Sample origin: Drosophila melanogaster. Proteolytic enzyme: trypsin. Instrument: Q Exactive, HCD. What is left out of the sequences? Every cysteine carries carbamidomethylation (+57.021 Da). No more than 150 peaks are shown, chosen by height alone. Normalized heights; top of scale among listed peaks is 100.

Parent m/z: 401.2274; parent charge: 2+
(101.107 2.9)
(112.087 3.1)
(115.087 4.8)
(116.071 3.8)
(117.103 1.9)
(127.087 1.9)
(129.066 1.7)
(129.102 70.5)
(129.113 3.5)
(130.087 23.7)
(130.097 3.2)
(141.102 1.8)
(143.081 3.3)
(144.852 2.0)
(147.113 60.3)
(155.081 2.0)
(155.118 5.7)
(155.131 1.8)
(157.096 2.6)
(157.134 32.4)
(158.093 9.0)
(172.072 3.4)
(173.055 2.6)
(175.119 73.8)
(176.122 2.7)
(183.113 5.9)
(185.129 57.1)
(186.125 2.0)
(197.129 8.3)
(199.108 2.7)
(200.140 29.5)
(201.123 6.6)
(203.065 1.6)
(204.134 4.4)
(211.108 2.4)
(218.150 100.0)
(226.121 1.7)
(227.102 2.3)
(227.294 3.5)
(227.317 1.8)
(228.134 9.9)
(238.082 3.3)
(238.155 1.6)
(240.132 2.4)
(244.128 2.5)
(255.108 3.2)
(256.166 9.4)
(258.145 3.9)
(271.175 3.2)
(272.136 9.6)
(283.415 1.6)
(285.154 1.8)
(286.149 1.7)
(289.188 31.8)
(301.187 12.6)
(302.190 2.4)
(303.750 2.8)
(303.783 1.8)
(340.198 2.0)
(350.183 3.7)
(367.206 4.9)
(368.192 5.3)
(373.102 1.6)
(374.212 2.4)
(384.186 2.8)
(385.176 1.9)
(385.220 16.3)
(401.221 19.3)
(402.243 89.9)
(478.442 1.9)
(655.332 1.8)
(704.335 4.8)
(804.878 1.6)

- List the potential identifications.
  #1 KAAETPGK - highly likely

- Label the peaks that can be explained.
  {"147.113": "y1", "204.134": "y2", "301.187": "y3", "200.140": "b2", "271.175": "b3", "129.102": "y1-H2O", "130.087": "y1-NH3", "186.125": "y2-H2O", "183.113": "b2-NH3", "101.107": "a1", "302.190": "y3 isotope"}

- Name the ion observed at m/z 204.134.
  Ion y2 is the peak at m/z 204.134: the last 2 residues (GK), charge 1+.

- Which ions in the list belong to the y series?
  y1, y2 and y3.

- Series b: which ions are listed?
  b2 and b3.

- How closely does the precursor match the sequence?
  Error +1.3 ppm vs. calculated m/z 401.2269.